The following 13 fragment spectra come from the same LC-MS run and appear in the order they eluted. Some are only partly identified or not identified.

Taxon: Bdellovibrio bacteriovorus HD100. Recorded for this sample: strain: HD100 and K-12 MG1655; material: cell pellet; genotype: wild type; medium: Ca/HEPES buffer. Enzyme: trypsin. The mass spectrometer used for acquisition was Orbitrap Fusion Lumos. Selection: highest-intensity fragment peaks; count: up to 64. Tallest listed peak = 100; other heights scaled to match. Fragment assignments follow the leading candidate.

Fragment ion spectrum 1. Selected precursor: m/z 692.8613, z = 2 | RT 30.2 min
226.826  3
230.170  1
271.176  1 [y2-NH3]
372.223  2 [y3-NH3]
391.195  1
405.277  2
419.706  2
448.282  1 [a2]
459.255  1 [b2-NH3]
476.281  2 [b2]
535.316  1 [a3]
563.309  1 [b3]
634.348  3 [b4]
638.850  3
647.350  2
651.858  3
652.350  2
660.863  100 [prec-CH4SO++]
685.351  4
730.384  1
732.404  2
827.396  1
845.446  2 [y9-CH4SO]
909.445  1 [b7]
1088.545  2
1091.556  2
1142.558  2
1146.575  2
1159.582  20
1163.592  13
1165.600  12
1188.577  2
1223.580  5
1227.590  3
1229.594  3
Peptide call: [TMTpro]-GNSAM[Oxidation]GASTLR
Match probability: 0.90
Alternatives: none found
Error: -1.5 ppm | Matched intensity: 55%

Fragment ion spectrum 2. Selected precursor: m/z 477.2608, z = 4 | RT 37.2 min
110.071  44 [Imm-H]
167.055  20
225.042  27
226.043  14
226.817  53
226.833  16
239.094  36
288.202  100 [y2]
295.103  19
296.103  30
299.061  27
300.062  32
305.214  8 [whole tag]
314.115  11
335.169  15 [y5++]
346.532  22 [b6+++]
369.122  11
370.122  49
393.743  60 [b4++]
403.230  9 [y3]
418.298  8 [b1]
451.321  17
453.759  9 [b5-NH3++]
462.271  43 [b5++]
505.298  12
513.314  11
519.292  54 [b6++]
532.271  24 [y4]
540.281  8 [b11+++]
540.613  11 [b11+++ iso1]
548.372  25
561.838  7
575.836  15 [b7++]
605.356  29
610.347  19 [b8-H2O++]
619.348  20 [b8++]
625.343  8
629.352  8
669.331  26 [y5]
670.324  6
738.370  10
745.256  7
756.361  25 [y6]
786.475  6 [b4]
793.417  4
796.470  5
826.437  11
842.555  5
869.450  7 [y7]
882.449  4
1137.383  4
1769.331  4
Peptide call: [TMTpro]-LRPDHNLSHEDIR
Match probability: 0.99
Alternatives: none found
Error: -0.0 ppm | Matched intensity: 50%

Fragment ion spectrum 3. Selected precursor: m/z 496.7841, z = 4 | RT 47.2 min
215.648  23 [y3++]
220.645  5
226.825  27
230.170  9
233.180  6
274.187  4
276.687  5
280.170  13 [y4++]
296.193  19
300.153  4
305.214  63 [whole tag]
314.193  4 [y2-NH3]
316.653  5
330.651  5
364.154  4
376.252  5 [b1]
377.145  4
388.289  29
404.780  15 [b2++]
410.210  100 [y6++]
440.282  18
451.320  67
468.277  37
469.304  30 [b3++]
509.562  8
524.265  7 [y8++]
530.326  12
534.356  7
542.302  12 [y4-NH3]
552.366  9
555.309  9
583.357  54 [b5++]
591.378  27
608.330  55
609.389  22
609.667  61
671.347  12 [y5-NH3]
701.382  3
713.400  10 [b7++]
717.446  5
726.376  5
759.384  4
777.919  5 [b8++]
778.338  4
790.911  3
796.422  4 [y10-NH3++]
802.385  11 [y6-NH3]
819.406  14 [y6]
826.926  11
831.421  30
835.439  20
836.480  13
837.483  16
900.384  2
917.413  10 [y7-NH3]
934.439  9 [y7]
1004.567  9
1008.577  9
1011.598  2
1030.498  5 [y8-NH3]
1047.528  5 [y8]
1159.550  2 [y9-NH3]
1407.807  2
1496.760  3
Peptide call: [TMTpro]-AK[TMTpro]EIDMEEVRR
Match probability: 0.99
Alternatives: none found
Error: +0.2 ppm | Matched intensity: 41%

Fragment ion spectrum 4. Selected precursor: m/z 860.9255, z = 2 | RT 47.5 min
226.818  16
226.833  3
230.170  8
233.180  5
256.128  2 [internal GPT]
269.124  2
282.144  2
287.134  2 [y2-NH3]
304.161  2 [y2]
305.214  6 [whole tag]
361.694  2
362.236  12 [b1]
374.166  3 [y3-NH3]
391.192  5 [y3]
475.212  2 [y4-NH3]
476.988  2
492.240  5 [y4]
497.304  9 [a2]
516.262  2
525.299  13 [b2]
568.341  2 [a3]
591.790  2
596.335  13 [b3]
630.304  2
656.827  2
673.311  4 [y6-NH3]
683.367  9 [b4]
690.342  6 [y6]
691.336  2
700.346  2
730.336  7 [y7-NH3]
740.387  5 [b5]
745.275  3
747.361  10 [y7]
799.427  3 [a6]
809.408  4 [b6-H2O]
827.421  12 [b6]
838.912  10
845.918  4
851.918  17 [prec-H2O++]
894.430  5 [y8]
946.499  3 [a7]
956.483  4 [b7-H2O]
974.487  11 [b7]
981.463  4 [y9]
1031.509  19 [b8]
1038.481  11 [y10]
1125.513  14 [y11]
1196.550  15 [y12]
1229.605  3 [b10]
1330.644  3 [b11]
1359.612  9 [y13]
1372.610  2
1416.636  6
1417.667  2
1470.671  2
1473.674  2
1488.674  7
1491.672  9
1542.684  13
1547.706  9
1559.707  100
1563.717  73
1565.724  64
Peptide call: [TMTpro]-GYASGSFGPTTSER
Match probability: 0.99
Alternatives: none found
Error: -1.4 ppm | Matched intensity: 42%

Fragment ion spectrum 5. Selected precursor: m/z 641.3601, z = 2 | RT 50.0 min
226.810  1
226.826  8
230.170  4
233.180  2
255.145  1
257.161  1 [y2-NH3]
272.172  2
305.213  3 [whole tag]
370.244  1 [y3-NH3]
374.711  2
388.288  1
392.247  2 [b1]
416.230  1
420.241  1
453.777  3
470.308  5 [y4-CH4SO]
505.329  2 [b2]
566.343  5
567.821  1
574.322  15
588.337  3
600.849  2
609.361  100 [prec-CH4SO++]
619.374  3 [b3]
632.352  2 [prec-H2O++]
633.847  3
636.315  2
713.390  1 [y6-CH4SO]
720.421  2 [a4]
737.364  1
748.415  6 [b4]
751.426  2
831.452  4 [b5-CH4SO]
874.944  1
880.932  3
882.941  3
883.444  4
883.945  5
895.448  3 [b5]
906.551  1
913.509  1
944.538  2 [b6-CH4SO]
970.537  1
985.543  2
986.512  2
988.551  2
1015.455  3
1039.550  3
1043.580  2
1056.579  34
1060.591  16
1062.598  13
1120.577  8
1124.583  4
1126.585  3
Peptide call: [TMTpro]-SINEM[Oxidation]LVR
Match probability: 0.90
Alternatives: none found
Error: -2.1 ppm | Matched intensity: 44%

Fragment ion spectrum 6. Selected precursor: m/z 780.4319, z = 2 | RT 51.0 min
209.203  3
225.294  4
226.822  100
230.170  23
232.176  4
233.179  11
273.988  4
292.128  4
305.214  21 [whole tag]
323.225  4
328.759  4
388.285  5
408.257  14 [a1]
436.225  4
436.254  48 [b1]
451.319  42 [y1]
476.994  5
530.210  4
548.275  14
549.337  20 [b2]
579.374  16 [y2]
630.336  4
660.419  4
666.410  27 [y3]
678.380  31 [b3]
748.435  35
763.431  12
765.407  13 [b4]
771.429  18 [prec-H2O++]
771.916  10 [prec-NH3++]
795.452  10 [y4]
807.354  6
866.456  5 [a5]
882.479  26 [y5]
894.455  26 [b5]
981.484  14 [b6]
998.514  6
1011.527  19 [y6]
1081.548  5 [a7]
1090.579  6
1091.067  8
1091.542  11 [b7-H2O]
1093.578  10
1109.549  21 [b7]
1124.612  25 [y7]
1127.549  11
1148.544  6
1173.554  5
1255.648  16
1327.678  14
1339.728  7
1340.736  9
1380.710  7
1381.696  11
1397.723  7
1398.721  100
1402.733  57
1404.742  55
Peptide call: [TMTpro]-MLESESQK[TMTpro]
Match probability: 0.99
Alternatives: none found
Error: -1.9 ppm | Matched intensity: 42%

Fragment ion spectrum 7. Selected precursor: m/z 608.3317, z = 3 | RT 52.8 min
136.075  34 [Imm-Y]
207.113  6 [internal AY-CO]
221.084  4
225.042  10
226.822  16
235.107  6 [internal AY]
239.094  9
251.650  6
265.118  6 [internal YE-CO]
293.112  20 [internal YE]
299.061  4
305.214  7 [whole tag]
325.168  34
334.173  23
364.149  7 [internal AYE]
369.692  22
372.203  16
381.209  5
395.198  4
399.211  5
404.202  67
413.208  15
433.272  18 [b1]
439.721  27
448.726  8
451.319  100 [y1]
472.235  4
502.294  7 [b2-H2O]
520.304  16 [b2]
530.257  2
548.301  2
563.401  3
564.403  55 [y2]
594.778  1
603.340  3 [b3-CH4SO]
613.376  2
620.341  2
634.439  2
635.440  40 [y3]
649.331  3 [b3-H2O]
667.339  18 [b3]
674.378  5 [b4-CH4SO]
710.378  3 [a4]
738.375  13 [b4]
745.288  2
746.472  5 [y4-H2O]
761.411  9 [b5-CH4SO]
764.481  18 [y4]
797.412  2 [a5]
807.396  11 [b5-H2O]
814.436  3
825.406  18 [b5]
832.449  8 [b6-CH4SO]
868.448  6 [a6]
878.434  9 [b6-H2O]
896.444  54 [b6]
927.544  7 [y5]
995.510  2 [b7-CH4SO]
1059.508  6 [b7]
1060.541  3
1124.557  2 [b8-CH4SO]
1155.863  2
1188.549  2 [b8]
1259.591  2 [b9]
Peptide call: [TMTpro]-QSM[Oxidation]ASAYEAIK[TMTpro]
Match probability: 0.99
Alternatives: none found
Error: -3.2 ppm | Matched intensity: 63%

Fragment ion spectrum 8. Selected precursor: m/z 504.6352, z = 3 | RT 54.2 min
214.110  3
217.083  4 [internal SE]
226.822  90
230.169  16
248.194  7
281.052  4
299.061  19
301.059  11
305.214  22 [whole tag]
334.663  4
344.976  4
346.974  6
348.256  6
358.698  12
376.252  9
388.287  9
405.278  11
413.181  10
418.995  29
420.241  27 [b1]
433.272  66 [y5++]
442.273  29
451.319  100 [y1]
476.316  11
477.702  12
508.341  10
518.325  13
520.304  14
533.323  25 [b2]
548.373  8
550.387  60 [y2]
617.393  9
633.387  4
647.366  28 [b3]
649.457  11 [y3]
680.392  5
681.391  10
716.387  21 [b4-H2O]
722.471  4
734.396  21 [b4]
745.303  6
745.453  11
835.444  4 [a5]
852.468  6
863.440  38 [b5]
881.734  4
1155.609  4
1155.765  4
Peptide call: [TMTpro]-DLNSEVVK[TMTpro]
Match probability: 0.99
Alternatives: none found
Error: -0.9 ppm | Matched intensity: 51%

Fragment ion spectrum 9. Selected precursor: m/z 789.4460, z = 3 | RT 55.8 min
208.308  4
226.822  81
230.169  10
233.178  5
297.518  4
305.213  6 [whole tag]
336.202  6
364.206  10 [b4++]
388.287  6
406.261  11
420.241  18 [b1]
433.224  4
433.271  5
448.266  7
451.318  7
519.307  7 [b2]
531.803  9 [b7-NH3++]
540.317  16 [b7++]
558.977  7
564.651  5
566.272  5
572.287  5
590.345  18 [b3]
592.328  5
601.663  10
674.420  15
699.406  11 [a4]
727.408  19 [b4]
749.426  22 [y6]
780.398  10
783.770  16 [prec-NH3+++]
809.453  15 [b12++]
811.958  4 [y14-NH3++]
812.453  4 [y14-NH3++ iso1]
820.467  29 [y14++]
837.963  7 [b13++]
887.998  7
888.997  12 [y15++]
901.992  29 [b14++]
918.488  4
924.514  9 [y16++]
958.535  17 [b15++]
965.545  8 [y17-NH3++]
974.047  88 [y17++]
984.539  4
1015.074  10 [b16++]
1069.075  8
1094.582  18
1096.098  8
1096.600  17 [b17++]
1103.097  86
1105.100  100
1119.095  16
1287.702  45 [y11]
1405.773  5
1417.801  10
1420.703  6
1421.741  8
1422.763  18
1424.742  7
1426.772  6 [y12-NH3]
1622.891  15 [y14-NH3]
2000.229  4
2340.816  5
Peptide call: [TMTpro]-DVAHPVRPAIQEGQILYR
Match probability: 0.99
Alternatives: none found
Error: -1.2 ppm | Matched intensity: 47%

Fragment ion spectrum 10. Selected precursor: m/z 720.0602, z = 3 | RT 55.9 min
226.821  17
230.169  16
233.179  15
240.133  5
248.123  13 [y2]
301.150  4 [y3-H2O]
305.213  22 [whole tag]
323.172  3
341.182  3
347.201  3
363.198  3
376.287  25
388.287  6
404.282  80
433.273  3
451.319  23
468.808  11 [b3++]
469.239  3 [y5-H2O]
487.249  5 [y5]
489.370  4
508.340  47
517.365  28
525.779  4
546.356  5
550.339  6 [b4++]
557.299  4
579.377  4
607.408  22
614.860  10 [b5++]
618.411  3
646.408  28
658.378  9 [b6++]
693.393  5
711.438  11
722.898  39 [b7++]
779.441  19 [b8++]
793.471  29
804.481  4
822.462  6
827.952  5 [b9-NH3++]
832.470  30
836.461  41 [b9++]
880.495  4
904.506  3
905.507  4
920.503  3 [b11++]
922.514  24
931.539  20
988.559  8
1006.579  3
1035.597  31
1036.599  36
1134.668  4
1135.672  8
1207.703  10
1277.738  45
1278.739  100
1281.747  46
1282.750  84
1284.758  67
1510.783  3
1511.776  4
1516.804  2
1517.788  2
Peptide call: [TMTpro]-AQK[TMTpro]YESELNPAATQ
Match probability: 0.90
Alternatives: none found
Error: +1.1 ppm | Matched intensity: 17%
Likely also present: [TMTpro]-VIEGEVGK[TMTpro] (2+), giving y1 451.319, y2 508.340, b2 517.365, y3 607.408, b3 646.408, y5 793.471, b5 832.470, y6 922.514, b6 931.539, b7 988.559, y7 1035.597

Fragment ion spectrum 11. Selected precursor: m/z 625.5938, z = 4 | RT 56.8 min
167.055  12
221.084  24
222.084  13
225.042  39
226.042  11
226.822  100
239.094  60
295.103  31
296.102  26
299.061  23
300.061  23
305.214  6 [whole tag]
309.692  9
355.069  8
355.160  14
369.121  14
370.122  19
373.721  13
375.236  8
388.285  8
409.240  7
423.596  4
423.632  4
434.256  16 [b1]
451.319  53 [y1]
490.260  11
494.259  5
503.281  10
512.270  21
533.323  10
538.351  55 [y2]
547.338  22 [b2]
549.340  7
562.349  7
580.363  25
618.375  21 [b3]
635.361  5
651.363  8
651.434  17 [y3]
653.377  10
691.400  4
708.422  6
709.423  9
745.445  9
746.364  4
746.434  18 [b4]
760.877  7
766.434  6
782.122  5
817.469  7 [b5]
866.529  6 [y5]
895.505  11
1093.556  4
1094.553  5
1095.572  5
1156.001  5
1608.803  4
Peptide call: [TMTpro]-EIAQASSEQSQGISQISK[TMTpro]
Match probability: 0.99
Alternatives: none found
Error: -0.5 ppm | Matched intensity: 25%

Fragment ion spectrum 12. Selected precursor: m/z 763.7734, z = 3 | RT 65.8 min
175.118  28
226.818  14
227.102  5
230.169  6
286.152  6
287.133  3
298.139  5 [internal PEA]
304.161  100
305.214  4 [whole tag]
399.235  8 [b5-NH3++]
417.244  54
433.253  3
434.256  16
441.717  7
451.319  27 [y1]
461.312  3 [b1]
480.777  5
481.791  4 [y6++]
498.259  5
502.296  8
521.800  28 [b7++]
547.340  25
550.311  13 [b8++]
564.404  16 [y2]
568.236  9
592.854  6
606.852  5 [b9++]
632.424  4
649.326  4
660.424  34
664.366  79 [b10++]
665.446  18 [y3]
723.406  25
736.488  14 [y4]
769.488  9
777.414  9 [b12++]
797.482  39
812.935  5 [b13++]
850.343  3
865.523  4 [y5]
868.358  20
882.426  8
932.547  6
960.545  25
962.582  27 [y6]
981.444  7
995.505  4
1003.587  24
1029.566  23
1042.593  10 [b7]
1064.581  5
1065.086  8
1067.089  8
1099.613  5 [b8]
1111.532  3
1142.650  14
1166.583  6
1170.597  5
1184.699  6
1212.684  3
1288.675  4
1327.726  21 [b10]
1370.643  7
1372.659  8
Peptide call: [TMTpro]-RAPQGIDGIDPEATLK[TMTpro]
Match probability: 0.99
Alternatives: none found
Error: -0.1 ppm | Matched intensity: 33%

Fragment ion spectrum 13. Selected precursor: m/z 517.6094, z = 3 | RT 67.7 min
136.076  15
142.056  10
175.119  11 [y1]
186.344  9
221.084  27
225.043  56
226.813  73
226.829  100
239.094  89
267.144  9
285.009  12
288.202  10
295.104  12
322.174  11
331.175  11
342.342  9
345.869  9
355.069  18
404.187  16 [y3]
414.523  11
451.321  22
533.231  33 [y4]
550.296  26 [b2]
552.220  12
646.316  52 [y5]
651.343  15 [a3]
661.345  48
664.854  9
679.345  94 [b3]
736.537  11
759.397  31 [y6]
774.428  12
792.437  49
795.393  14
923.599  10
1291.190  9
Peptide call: [TMTpro]-MNELLIENDR
Match probability: 0.65
Alternatives: [TMTpro]-MNELLLENDR (prob. 0.35)
Mass alone cannot separate the I and L versions.